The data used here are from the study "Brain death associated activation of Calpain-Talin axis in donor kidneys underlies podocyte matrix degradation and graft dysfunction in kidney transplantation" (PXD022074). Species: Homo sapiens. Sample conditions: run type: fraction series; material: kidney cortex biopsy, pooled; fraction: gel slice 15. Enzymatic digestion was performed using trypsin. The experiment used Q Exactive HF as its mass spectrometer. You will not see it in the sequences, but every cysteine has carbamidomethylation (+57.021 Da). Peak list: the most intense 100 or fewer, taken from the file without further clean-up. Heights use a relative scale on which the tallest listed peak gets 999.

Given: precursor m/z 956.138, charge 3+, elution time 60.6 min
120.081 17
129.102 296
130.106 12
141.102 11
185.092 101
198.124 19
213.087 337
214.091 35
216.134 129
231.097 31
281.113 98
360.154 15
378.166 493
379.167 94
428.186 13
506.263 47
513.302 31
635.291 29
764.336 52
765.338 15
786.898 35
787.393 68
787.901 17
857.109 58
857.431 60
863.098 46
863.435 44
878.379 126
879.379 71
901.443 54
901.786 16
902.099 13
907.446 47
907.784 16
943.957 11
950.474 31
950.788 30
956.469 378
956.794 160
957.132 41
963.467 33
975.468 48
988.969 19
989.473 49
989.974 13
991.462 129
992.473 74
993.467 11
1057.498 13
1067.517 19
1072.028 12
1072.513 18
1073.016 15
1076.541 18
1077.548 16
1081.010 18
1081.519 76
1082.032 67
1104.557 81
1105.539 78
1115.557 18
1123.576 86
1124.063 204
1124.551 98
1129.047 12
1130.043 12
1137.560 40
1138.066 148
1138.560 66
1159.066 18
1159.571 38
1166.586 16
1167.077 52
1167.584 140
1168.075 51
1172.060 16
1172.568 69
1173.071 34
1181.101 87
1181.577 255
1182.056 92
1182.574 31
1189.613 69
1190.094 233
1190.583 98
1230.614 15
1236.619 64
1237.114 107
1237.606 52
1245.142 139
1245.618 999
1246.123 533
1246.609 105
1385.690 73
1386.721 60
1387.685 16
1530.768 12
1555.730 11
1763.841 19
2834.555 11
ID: REYWENLLPASGRPFCPSLSKPDF, 99%
Mods: only the fixed ones | Share of listed intensity explained: 22% | Source protein: S-methylmethionine--homocysteine S-methyltransferase BHMT2 (BHMT2, Q9H2M3) | Residues: 340-363 | Organism: Homo sapiens | Order not shown by the fragments: R1-W4, L8-R13, P14-C16, P17-S18, D23-F24
Interpreted peaks: 281.11 -> y2 +DF | 378.17 -> y3 +P | 506.26 -> y4 +K | 635.29 -> b4 | 764.34 -> b5 +E | 878.38 -> b6 +N | 991.46 -> b7 +L | 786.90 -> b13²⁺ | 988.97 -> b16²⁺ +PFC | 1081.01 -> b18²⁺ +PS | 1137.56 -> b19²⁺ +L | 360.15 -> y3-H2O | 1072.51 -> b18-NH3²⁺ | 1129.05 -> b19-NH3²⁺ | 1172.06 -> b20-H2O²⁺ | 1172.57 -> b20-NH3²⁺ | 1236.62 -> b21-NH3²⁺ | 963.47 -> a7 | 513.30 -> int(PSLSK) | 120.08 -> imm F | 379.17 -> y3 M+1 | 765.34 -> b5 M+1 | 879.38 -> b6 M+1 | 992.47 -> b7 M+1 | 993.47 -> b7 M+2 | 1073.02 -> b18-NH3²⁺ M+1 | 1173.07 -> b20-NH3²⁺ M+1 | 1237.11 -> b21-NH3²⁺ M+1 | 1237.61 -> b21-NH3²⁺ M+2